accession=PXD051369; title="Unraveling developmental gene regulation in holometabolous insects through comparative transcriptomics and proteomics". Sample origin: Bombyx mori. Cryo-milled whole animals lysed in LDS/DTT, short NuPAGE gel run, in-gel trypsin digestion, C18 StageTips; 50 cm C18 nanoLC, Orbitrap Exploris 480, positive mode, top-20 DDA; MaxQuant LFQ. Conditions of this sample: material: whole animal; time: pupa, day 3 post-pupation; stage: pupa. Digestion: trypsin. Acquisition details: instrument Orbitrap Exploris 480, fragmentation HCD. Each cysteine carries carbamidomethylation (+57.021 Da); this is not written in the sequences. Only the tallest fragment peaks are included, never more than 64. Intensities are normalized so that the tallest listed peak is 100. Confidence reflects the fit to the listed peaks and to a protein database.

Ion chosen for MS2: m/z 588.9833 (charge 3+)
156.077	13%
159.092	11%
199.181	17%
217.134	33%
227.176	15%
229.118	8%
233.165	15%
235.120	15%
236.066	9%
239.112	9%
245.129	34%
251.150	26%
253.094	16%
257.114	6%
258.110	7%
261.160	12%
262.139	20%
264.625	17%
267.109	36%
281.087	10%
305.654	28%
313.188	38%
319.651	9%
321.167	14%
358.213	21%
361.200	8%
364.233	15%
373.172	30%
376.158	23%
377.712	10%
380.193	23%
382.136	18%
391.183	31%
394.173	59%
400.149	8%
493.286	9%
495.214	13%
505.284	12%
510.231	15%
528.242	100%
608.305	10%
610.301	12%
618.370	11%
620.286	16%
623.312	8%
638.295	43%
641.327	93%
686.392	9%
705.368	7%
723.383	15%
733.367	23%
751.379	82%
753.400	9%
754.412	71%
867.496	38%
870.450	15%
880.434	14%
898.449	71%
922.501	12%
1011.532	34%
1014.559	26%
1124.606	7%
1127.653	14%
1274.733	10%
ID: [Acetyl]-VDHPFLFLILHEDK
P(correct): 0.85
Not ruled out: none close
Modified residues: acetylation on the N-terminus | Molecular formula: C85H125N19O22 | Monoisotopic mass: 1763.9247 Da | Backbone bonds with an ion: 10 of 13 | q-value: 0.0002 | Taxon: Bombyx mori | Precursor neutral mass: 1763.928 Da | Order taken from the database: V1-D2, P4-F5, D13-K14
Labelled peaks:
- 199.18: int LI-CO
- 217.13: int PF-CO
- 227.18: int LI
- 229.12: a2
- 233.17: int FL-CO
- 235.12: int HP
- 245.13: int PF
- 251.15: int LH
- 253.09: int DH
- 257.11: b2
- 261.16: int FL
- 262.14: y2
- 264.63: y4++
- 267.11: int HE
- 319.65: b5++
- 321.17: y5++
- 358.21: int PFL
- 364.23: int ILH
- 373.17: y3-H2O
- 376.16: b3-H2O
- 377.71: y6++
- 380.19: int LHE
- 382.14: int HED
- 391.18: y3
- 394.17: b3
- 505.28: int PFLF
- 510.23: y4-H2O
- 528.24: y4
- 610.30: a5
- 618.37: int PFLFL
- 620.29: b5-H2O
- 623.31: y5-H2O
- 638.30: b5
- 641.33: y5
- 686.39: y11++
- 723.38: a6
- 733.37: b6-H2O
- 751.38: b6
- 754.41: y6
- 867.50: y7
- 870.45: a7
- 880.43: b7-H2O
- 898.45: b7
- 1011.53: b8
- 1014.56: y8
- 1124.61: b9
- 1127.65: y9